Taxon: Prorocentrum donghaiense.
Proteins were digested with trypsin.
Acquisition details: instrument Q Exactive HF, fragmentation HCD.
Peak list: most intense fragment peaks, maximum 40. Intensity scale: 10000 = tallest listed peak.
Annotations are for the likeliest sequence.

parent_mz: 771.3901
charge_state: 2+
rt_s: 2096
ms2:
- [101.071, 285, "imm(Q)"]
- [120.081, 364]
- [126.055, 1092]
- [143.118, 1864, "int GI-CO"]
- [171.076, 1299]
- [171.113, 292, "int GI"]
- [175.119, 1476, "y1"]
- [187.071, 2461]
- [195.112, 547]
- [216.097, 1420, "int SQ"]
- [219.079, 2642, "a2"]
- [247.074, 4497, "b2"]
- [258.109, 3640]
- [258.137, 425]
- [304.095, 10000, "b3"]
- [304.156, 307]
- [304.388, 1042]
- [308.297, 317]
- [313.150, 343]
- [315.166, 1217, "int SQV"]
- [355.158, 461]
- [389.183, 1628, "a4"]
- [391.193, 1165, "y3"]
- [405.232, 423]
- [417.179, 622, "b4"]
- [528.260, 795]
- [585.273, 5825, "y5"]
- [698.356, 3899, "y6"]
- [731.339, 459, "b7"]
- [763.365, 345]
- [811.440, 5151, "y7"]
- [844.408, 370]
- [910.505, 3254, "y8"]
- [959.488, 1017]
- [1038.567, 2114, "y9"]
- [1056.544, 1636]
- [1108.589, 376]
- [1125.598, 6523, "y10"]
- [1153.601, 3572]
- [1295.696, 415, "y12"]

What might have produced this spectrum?
DMGISQVLIGHSER - very high, 99%

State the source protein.
Triosephosphate isomerase (PCOR1329_LOCUS8507, A0ABN9Q7H6, Prorocentrum cordatum), residues 519 to 532; it is shared, with other genes numbering 1.

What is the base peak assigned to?
What appears at m/z 304.095 is b3, namely the first 3 residues (DMG), charge 1+.

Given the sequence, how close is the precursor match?
With a calculated m/z of 771.3907, the error comes to -0.7 ppm.